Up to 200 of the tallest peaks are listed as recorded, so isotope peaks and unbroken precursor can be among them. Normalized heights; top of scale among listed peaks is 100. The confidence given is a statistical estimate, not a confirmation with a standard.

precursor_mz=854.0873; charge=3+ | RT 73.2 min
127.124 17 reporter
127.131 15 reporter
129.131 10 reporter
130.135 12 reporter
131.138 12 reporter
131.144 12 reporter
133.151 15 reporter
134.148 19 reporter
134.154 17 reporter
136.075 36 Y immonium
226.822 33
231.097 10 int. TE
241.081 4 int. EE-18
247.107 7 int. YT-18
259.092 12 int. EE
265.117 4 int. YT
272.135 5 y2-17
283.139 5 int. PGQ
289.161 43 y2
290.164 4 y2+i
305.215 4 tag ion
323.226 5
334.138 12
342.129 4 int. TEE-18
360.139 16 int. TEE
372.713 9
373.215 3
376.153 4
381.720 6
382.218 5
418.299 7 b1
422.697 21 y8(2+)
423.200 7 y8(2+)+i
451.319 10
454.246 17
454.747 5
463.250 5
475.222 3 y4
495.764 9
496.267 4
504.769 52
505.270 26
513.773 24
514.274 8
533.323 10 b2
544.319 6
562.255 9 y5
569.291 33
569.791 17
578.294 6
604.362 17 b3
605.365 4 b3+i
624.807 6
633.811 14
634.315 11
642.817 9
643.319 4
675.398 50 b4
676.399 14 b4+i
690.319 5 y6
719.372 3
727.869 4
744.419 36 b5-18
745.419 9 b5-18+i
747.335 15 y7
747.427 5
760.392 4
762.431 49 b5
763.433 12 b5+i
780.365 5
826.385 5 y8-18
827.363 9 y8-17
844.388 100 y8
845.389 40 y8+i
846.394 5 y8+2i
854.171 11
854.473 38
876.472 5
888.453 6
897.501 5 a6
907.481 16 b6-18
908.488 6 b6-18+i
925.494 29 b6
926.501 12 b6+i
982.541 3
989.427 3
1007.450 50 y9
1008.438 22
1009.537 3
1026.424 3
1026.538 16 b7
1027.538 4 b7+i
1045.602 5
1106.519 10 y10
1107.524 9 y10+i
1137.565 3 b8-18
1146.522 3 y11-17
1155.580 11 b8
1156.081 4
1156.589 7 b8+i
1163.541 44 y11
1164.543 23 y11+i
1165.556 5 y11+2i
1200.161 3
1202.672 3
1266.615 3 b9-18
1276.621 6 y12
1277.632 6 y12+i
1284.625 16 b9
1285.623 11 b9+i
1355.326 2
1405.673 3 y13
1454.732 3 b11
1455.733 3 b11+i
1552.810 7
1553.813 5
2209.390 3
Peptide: [+304.2071]-LDAASYTEELGVYPGQSADNR
Confidence: high
Mods: a TMTpro tag on the N-terminus; Molecular formula: C104[13C]7H171N27[15N]2O40; Calculated monoisotopic mass: 2559.2414 Da; Explained intensity: 67%; Measured neutral mass: 2559.240 Da

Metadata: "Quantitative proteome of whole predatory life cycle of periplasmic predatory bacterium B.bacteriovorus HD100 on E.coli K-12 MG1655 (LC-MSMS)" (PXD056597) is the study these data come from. Material from Bdellovibrio bacteriovorus HD100 was analysed. Protease: trypsin. Instrument for these spectra: Orbitrap Fusion Lumos.